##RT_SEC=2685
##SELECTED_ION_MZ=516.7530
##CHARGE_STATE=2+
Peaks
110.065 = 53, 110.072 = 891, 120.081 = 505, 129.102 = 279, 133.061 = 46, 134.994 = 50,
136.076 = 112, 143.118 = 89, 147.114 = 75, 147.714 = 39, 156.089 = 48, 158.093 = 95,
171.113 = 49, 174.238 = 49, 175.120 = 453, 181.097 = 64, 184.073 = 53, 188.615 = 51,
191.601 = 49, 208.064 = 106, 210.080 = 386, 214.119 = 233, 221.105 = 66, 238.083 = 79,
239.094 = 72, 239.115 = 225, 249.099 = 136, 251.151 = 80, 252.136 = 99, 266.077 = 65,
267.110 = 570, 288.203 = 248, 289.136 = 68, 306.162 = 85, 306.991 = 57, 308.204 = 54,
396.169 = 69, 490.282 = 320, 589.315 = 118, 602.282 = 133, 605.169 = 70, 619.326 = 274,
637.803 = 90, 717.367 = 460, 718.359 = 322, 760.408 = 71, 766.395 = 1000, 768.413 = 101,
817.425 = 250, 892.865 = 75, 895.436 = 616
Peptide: HEFEALMR (confidence 0.99)
PTMs: none; Precursor error: +5.4 ppm; Bonds covered: 6 of 7; Organism: Homo sapiens; Residues whose order the peaks leave open: A5-L6
Matched peaks: 766.395 y6 | 110.072 imm(H) | 895.436 y7 | 267.110 b2 | 120.081 imm(F) | 175.120 y1 | 490.282 y4 | 619.326 y5 | 239.115 a2 | 249.099 b2-H2O | 158.093 y1-NH3 | 306.162 y2 | 396.169 b3-H2O | 289.136 y2-NH3

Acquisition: The material is from Homo sapiens. Peptides were fragmented with HCD.